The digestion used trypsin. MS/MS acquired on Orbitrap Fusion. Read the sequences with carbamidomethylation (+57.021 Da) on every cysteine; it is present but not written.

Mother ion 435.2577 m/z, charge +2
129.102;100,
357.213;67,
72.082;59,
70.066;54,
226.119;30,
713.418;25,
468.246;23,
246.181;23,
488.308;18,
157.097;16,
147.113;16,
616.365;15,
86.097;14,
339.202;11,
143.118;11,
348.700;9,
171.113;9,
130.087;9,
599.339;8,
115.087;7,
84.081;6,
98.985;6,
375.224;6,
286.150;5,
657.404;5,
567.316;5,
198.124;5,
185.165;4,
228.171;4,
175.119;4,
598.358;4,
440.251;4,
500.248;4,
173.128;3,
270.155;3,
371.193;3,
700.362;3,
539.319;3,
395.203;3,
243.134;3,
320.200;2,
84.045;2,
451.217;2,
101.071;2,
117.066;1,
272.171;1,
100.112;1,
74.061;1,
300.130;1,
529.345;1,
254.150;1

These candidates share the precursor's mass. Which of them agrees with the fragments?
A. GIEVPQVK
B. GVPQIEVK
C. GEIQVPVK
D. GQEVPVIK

B, GVPQIEVK.

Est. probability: 99%
Labelled peaks:
| m/z | ion |
|---|---|
| 70.066 | Imm-P |
| 72.082 | Imm-V |
| 84.045 | Imm-E-H2O |
| 84.081 | Imm-K-NH3 |
| 86.097 | Imm-L/I |
| 101.071 | Imm-Q |
| 129.102 | a2 |
| 130.087 | y1-NH3 |
| 147.113 | y1 |
| 157.097 | b2 |
| 198.124 | int PQ-CO |
| 226.119 | int PQ |
| 228.171 | y2-H2O |
| 243.134 | int IE |
| 246.181 | y2 |
| 254.150 | b3 |
| 339.202 | int PQI |
| 348.700 | y6-NH3++ |
| 357.213 | y6++ |
| 371.193 | int QIE |
| 375.224 | y3 |
| 468.246 | int PQIE |
| 488.308 | y4 |
| 567.316 | int PQIEV |
| 598.358 | y5-H2O |
| 599.339 | y5-NH3 |
| 616.365 | y5 |
| 713.418 | y6 |